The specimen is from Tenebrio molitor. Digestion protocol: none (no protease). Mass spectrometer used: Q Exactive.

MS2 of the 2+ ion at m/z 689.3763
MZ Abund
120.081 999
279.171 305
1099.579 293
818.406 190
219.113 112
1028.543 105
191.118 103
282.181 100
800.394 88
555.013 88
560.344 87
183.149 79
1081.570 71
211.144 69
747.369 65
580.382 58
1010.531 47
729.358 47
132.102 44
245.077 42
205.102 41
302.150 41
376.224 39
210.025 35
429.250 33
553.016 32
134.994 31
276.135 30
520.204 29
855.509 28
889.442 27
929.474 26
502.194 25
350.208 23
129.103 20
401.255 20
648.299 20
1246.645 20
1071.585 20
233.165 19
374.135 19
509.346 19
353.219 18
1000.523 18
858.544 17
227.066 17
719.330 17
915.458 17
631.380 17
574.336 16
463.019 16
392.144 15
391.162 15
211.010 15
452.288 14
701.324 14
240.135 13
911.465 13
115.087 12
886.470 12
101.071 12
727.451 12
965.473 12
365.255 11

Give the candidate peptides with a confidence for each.
1. EDFQKVAPIAFL (high)

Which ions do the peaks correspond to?
101.071	imm Q
120.081	imm F
132.102	y1
183.149	internal PI-28
191.118	internal AF-28
211.144	internal PI
219.113	internal AF
227.066	b2-18
245.077	b2
276.135	internal FQ
279.171	y2
282.181	internal API
350.208	y3
353.219	internal APIA
374.135	b3-18
391.162	internal DFQ
392.144	b3
429.250	internal PIAF
502.194	b4-18
520.204	b4
560.344	y5
631.380	y6
648.299	b5
729.358	b6-18
747.369	b6
800.394	b7-18
818.406	b7
858.544	y8
915.458	b8
1010.531	b9-18
1028.543	b9
1071.585	a10
1081.570	b10-18
1099.579	b10
1246.645	b11

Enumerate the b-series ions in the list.
b2, b3, b4, b5, b6, b7, b8, b9, b10 and b11.

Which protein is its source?
Uncharacterized protein (GEV33_014461, A0A8J6H5M8), residues 2396 to 2407; the same sequence is also encoded elsewhere (other genes: 1).